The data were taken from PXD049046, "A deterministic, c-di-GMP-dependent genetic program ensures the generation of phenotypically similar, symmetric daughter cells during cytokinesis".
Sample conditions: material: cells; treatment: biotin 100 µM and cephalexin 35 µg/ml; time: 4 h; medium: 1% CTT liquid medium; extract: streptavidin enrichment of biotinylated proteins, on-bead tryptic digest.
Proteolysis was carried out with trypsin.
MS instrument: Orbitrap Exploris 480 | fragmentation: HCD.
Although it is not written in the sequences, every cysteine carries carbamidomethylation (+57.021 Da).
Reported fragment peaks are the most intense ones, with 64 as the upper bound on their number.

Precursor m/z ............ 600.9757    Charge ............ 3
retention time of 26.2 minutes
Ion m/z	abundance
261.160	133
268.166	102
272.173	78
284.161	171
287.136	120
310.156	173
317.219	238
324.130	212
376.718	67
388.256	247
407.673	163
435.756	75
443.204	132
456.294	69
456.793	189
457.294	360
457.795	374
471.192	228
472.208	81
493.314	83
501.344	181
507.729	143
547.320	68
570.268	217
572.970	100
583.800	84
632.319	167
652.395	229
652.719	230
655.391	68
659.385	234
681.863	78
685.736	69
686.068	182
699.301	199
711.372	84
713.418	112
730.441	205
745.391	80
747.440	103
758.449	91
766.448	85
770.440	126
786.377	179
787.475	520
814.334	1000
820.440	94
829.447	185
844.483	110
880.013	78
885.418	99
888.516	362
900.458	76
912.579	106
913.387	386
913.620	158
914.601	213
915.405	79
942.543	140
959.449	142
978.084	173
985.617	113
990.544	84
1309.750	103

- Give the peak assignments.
  * 317.219 = y3 +LGK
* 388.256 = y4 +A
* 501.344 = y5 +L
* 730.441 = y7 +QT
* 787.475 = y8 +G
* 888.516 = y9 +T
* 324.130 = b3 +ADH
* 471.192 = b4 +F
* 570.268 = b5 +V
* 699.301 = b6 +E
* 814.334 = b7 +D
* 407.673 = b7++
* 913.387 = b8 +V
* 507.729 = b9++ +T
* 713.418 = y7-NH3
* 770.440 = y8-NH3
* 435.756 = y9-H2O++
* 443.204 = a4
* 287.136 = internal TGQ

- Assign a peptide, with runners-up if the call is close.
  ADHFVEDVTGQTLALGK [high]

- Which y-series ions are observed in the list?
  y3, y4, y5, y7, y8 and y9.

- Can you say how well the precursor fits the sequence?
  m/z (calc) = 600.9757; error = -0.1 ppm.

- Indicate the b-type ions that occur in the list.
  b3, b4, b5, b6, b7, b8 and b9.